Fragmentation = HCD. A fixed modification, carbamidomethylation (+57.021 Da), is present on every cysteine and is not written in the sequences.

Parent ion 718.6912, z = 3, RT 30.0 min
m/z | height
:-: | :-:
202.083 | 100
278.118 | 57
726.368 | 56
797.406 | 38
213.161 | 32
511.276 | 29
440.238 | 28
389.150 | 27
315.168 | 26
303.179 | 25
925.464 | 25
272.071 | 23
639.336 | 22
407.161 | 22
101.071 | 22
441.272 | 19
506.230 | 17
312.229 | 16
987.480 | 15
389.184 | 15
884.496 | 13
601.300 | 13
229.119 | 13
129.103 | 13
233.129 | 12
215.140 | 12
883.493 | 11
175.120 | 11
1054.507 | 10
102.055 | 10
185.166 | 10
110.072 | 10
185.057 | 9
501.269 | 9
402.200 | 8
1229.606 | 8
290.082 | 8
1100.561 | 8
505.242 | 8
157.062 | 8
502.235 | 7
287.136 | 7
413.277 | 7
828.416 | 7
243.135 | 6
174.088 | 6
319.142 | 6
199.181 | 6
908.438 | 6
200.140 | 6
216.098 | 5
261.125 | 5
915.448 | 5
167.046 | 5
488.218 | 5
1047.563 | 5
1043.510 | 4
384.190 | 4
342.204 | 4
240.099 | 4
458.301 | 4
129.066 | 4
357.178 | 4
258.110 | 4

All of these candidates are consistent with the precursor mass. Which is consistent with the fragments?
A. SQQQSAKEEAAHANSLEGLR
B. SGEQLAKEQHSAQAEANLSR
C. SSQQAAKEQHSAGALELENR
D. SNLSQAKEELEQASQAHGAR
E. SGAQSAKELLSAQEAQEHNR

D fits best. Ion types: b and y; matched: 2 for A, 1 for B, 2 for C, 16 for D and 4 for E.

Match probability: 0.99
Annotation:
| m/z | ion |
|---|---|
| 202.083 | b2 |
| 726.368 | y7 |
| 797.406 | y8 |
| 511.276 | y5 |
| 440.238 | y4 |
| 315.168 | b3 |
| 303.179 | y3 |
| 925.464 | y9 |
| 639.336 | y6 |
| 101.071 | immonium Q |
| 987.480 | b9 |
| 601.300 | b6 |
| 215.140 | internal EL-CO |
| 175.120 | y1 |
| 1054.507 | y10 |
| 102.055 | immonium E |
| 110.072 | immonium H |
| 185.057 | b2-NH3 |
| 402.200 | b4 |
| 1229.606 | b11 |
| 1100.561 | b10 |
| 287.136 | internal SQA |
| 243.135 | internal EL |
| 174.088 | a2 |
| 908.438 | y9-NH3 |
| 200.140 | internal AK |
| 216.098 | internal SQ |
| 384.190 | b4-H2O |
| 240.099 | internal EQ-H2O |
| 129.066 | internal GA |
| 258.110 | internal EQ |